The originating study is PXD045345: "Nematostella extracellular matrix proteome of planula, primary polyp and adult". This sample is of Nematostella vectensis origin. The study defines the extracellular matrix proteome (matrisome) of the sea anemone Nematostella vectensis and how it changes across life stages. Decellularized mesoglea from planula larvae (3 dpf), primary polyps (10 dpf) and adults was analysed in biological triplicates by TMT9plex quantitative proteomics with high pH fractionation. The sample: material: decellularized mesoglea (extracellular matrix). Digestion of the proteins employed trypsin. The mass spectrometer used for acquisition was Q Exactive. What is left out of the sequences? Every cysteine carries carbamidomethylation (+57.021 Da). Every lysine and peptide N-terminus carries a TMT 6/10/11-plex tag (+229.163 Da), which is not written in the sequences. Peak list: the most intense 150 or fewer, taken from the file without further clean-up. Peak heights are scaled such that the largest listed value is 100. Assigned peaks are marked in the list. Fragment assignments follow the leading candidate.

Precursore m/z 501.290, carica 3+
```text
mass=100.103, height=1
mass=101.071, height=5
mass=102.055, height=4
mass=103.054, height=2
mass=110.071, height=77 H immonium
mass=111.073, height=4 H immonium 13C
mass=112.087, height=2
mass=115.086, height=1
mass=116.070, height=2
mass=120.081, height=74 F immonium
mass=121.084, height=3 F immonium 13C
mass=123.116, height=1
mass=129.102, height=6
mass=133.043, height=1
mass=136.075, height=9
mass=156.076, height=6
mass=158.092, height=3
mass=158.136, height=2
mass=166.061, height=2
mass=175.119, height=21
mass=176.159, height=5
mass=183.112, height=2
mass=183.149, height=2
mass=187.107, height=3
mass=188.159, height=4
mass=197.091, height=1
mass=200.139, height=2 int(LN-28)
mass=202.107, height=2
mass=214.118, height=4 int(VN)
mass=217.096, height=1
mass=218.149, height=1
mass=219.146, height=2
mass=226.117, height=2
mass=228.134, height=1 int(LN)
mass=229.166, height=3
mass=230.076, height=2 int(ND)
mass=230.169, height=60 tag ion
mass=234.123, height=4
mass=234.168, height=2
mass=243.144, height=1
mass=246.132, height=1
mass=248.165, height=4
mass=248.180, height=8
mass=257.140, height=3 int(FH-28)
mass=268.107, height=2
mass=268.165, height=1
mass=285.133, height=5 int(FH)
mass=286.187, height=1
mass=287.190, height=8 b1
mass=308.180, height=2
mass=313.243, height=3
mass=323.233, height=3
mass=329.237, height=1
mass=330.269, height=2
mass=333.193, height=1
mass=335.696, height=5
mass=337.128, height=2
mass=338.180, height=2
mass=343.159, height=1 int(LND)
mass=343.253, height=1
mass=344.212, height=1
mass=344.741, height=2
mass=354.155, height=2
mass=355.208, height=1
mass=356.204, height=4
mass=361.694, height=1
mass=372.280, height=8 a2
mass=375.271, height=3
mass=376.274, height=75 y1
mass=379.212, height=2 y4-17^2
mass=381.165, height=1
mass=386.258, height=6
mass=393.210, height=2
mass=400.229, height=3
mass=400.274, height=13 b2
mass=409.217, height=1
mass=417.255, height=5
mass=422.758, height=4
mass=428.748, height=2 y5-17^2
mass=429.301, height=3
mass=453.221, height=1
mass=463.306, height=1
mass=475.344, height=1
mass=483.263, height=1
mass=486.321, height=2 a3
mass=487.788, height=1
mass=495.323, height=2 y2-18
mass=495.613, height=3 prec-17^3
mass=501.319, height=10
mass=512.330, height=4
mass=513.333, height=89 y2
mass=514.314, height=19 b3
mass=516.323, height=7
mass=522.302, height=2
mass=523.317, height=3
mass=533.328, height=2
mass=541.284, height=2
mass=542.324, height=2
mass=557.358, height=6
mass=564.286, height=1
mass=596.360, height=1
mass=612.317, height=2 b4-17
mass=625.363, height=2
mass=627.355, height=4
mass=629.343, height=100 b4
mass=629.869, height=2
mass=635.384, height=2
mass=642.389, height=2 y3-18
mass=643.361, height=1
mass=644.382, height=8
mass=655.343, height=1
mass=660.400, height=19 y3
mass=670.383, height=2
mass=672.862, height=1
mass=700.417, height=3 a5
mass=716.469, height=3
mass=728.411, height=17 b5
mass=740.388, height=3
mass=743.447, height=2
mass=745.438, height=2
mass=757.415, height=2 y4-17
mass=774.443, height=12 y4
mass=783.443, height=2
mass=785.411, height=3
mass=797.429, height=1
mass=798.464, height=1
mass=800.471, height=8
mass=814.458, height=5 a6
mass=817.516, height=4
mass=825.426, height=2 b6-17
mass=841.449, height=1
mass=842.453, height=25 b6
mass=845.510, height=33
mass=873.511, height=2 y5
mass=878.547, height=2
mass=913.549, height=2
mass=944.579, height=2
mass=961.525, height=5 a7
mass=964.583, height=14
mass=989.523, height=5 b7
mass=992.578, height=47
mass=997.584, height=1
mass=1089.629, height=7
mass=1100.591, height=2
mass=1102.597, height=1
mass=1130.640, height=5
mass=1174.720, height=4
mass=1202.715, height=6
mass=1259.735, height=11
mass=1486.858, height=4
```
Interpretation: GLNDVNFHK
Probability: 99%
Chemical formula: C62[13C]8H110N16[15N]2O18 | Calculated mass: 1500.8455 Da | Bonds covered: 8 of 8 | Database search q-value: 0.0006 | Order not shown by the fragments: none